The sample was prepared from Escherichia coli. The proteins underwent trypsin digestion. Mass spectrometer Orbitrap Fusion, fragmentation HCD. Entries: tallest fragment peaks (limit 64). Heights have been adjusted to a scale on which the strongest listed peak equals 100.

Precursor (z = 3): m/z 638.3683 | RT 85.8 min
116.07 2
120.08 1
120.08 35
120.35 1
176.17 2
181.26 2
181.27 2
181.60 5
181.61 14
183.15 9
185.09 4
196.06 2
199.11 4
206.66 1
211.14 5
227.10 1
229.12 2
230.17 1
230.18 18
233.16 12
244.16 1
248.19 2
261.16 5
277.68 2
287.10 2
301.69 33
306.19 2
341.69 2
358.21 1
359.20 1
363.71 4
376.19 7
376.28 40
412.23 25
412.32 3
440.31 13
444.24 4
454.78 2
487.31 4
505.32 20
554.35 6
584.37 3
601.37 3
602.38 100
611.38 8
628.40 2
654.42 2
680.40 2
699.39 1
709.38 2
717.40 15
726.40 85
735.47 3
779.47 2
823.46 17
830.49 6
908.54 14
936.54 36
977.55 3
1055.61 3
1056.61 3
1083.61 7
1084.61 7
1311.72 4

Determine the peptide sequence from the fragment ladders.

Converting the precursor at m/z 638.3683 (3+) to neutral mass gives 1912.083 Da.

y ladder from the C-terminus, baseline water + proton = 19.018:
y1 376.28: +357.26 = K(+229.16)
y2 505.32: +129.04 = E
y3 602.38: +97.06 = P
y4 717.40: +115.02 = D
y5 830.49: +113.09 = L/I
y6 977.55: +147.06 = F
Step from the final y ion to the whole peptide (MH+): 935.54 = an unassigned stretch

b ladder as read from the N-terminus, with a proton (1.007) as the base:
b2 440.31: +439.30 = a gap (could be L/I + P, after taking off the terminal +229.16, in either order)
b3 554.35: +114.04 = N
b4 611.38: +57.03 = G
b5 726.40: +115.02 = D
b6 823.46: +97.06 = P
b7 936.54: +113.08 = L/I
b8 1083.61: +147.07 = F
b10 1311.72: +228.11 = a gap (could be D + L/I, or E + V, or M + P, in either order)
Going from the last b ion to the whole peptide (MH+ minus water): 583.36 = an unassigned stretch

These steps get as far as [439.30 Da]NGDPLFLDPEK[TMT6plex], leaving the gaps open. L is written for L/I.

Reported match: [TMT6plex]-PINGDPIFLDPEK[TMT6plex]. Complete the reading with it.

Gap 439.30 -> [TMT6plex]-PI (439.300)
Total: 1912.071 Da calculated, 1912.083 Da from the precursor.

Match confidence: 0.99
Annotated peaks:
602.38,y3
726.40,b5
376.28,y1
936.54,b7
120.08,F immonium
301.69,y3^2+
505.32,y2
823.46,b6
717.40,y4
908.54,a7
440.31,b2
233.16,internal-IF-CO
183.15,internal-PI-CO
611.38,b4
1084.61,b8 iso1
1083.61,b8
554.35,b3
830.49,y5
261.16,internal-IF
211.14,internal-PI
1311.72,b10
487.31,y2-H2O
199.11,internal-PE-CO
412.32,a2
977.55,y6
584.37,y3-H2O
1056.61,a8 iso1
1055.61,a8
229.12,internal-LD
287.10,internal-NGD
709.38,b5-NH3
359.20,y4^2+
699.39,y4-H2O
227.10,internal-PE
244.16,y2-H2O^2+